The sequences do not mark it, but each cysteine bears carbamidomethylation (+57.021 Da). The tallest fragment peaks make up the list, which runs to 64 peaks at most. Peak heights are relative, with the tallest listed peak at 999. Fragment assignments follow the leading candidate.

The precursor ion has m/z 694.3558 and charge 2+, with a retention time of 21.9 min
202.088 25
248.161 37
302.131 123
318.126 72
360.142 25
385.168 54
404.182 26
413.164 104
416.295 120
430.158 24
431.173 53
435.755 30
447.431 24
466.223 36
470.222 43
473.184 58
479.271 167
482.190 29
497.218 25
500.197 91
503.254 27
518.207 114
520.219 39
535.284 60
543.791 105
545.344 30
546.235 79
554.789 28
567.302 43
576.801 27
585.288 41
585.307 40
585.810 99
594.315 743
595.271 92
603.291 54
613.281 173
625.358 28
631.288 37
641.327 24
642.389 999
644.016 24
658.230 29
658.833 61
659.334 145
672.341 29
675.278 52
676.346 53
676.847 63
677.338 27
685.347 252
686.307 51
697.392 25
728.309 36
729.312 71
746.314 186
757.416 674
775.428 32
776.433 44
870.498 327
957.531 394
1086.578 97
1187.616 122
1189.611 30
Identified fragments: 416.295 (y3 +KLR), 545.344 (y4 +E), 642.389 (y5 +P), 757.416 (y6 +D), 870.498 (y7 +I), 435.755 (y7++), 957.531 (y8 +S), 479.271 (y8++), 1086.578 (y9 +E), 543.791 (y9++), 1187.616 (y10 +T), 594.315 (y10++), 658.833 (y11++ +E), 302.131 (b3 +AET), 431.173 (b4 +E), 518.207 (b5 +S), 631.288 (b6 +I), 746.314 (b7 +D), 625.358 (y5-NH3), 535.284 (y9-NH3++), 585.307 (y10-H2O++), 413.164 (b4-H2O), 500.197 (b5-H2O), 613.281 (b6-H2O), 728.309 (b7-H2O), 603.291 (a6), 685.347 (p-H2O++), 318.126 (int TES), 470.222 (int DPEK)
Match: AETESIDPEKLR
Confidence: high
PTMs: none; Elemental formula: C58H98N16O23; Error: -1.5 ppm; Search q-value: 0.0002; Source protein: Portal protein (11, Q9B0B0); Position in protein: 2-13; Taxon: Mycobacterium phage; Precursor neutral mass: 1386.697 Da; Residues the ladder does not order: K10-R12

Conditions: The origin of the sample is Mycobacterium phage Bxb1. Sample details: material: purified phage particles; extract: SDS lysate, S-trap tryptic digest. Digestion: trypsin. Acquisition instrument: timsTOF Pro 2.